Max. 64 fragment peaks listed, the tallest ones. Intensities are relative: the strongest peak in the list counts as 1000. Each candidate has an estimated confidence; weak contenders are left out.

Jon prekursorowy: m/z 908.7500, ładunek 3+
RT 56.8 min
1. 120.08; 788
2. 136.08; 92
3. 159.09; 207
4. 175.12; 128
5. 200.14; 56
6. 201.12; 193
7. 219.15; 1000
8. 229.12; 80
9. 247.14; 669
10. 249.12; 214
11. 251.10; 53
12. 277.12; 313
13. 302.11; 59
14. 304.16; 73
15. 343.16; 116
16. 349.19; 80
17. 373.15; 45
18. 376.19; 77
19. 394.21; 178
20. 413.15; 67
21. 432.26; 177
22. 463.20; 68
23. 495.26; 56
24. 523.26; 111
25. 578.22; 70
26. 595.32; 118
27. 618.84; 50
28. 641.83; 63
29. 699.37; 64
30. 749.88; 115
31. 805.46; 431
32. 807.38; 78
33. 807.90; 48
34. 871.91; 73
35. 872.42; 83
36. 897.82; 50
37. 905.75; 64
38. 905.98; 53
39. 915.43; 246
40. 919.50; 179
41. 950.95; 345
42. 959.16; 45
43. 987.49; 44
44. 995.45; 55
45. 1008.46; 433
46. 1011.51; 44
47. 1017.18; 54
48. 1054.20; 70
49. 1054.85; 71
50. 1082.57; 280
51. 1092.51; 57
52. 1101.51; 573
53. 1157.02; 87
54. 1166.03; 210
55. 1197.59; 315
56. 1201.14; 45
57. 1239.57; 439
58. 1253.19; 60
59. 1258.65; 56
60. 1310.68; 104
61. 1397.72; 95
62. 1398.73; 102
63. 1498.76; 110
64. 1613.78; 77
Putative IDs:
* FVFEWDASEDTSIDYNPLYKER, probability 99%
Monoisotopic mass: 2723.2391 Da
Explained intensity: 84%
Bonds covered: 18 of 21
Protein: Probable ATP-dependent RNA helicase DDX23 (DDX23, Q9BUQ8)
Residues: 272-293
Observed mass: 2723.228 Da
Residues the ladder does not order: F1-V2, T11-S12, P17-L18
Fragment ions: y1 at 175.12 | y2 at 304.16 | y3 at 432.26 | y4 at 595.32 | y6 at 805.46 | y7 at 919.50 | y8 at 1082.57 | y9 at 1197.59 | y10 at 1310.68 | y12 at 1498.76 | y12^2 at 749.88 | y13 at 1613.78 | y14^2 at 871.91 | y15^2 at 915.43 | y16^2 at 950.95 | y17^2 at 1008.46 | y18^2 at 1101.51 | y19^2 at 1166.03 | y20^2 at 1239.57 | b2 at 247.14 | b3 at 394.21 | b4 at 523.26 | y18-H2O^2 at 1092.51 | y19-H2O^2 at 1157.02 | a2 at 219.15 | a4 at 495.26 | int. SI at 201.12 | int. ID at 229.12 | int. FE-CO at 249.12 | int. FE at 277.12 | int. WD at 302.11 | int. WDA at 373.15 | int. VFE at 376.19 | int. FEW at 463.20 | int. FEWD at 578.22 | imm. F at 120.08 | imm. Y at 136.08 | imm. W at 159.09

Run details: Taxon: Homo sapiens. Protein cleavage by trypsin. Fragmentation type: HCD.